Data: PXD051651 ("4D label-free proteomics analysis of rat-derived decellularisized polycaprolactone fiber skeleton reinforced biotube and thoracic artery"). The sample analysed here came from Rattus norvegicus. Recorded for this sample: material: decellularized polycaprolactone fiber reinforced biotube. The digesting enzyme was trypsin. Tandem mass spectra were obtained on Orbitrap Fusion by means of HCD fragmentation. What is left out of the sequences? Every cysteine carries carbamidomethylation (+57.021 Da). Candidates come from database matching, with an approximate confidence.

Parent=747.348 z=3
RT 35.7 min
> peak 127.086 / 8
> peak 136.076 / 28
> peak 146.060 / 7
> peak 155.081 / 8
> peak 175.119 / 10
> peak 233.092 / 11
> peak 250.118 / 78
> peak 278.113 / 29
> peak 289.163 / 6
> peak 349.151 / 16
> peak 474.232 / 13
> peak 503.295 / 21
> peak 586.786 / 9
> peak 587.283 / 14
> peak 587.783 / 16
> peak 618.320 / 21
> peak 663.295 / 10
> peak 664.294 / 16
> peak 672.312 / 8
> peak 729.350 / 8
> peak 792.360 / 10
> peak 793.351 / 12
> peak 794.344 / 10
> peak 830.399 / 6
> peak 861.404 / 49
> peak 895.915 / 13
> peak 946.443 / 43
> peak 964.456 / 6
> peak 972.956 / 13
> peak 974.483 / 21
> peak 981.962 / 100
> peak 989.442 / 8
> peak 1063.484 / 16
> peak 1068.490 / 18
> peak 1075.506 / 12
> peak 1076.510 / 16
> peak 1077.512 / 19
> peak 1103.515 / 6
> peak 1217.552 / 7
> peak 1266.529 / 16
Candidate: NYATMRPDSTEIDQDTINR
Confidence: very high
Modifications: none
Chemical formula: C91H146N28O36S
Backbone bonds with an ion: 12 of 18
Precursor neutral mass: 2239.022 Da
Specificity: one end was not made by the enzyme
Peak identities: 136.076: Imm-Y; 175.119: y1; 250.118: a2; 278.113: b2; 289.163: y2; 349.151: b3; 503.295: y4; 618.320: y5; 729.350: y6-NH3; 830.399: y14^2; 861.404: y7; 895.915: y15^2; 946.443: y16^2; 972.956: y17-H2O^2; 974.483: y8; 981.962: y17^2; 1063.484: y18^2; 1103.515: y9; 1266.529: b11